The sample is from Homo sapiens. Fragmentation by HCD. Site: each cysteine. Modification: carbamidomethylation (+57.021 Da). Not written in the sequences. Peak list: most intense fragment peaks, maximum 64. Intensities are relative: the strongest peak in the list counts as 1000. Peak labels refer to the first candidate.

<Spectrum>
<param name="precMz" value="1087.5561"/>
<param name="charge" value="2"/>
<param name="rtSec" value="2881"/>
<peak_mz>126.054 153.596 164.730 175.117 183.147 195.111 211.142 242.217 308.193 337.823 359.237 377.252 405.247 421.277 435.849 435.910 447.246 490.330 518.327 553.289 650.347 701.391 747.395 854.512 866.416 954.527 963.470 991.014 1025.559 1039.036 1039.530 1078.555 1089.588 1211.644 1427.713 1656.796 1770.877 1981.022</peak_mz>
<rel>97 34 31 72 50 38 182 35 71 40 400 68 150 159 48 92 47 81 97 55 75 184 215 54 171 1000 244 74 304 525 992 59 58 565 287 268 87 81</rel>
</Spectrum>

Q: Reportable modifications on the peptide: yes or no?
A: None to report.

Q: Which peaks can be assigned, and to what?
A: 954.53 = y10+, 1039.53 = y21++ isotope, 1211.64 = y12+, 1039.04 = y21++, 359.24 = y3+, 1025.56 = y11+, 1427.71 = y14+, 1656.80 = y17+, 963.47 = b10+, 747.40 = b8+, 701.39 = y7+, 211.14 = PL internal, 421.28 = PPLL internal, 405.25 = b4+, 518.33 = b5+, 175.12 = y1+, 308.19 = PPL internal, 377.25 = a4+, 1078.56 = precursor-H2O++, 553.29 = PLLGGD internal, 183.15 = PL-CO internal, 195.11 = b2+

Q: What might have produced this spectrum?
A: PPPLLGGDTDWAPGVGAVDLAR, 0.99

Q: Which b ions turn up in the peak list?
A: b2, b4, b5, b8 and b10.

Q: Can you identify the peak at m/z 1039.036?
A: m/z 1039.036 represents y21++, namely the last 21 residues (PPLLGGDTDWAPGVGAVDLAR), charge 2+.